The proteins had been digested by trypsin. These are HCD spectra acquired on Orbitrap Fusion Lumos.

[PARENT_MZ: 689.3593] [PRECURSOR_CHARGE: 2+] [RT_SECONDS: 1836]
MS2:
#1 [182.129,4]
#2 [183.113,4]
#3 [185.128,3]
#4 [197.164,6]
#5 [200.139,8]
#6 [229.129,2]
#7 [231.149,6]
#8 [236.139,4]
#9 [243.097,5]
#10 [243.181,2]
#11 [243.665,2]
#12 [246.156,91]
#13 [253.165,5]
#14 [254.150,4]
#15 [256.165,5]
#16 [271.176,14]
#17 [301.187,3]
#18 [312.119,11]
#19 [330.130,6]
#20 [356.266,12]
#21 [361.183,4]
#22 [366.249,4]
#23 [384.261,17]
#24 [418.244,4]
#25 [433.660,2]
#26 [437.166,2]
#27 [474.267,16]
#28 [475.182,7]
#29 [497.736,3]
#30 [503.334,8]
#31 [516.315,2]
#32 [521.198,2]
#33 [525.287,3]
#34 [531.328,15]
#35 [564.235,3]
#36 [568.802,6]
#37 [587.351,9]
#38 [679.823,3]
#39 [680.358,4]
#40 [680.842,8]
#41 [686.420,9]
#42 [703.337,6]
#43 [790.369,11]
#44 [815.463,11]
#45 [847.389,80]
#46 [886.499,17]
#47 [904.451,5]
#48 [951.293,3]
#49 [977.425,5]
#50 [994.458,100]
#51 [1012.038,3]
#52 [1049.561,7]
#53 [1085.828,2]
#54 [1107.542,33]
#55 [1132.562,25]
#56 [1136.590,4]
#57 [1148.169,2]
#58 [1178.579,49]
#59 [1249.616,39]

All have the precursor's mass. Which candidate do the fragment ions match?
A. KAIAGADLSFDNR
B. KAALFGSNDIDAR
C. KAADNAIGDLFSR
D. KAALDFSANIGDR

B

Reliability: confident
Peaks accounted for:
b2-H2O 182.129
b2-NH3 183.113
internal AL 185.128
b2 200.139
y2-NH3 229.129
a3 243.181
y2 246.156
b3-H2O 253.165
b3-NH3 254.150
internal AAL 256.165
b3 271.176
a4 356.266
y3 361.183
b4-H2O 366.249
b4 384.261
y4 474.267
y9++ 497.736
a5 503.334
b5 531.328
precursor-H2O++ 680.358
precursor-NH3++ 680.842
y6 703.337
y7 790.369
y8 847.389
b9 904.451
y9-NH3 977.425
y9 994.458
y10 1107.542
b11 1132.562
y11 1178.579
y12 1249.616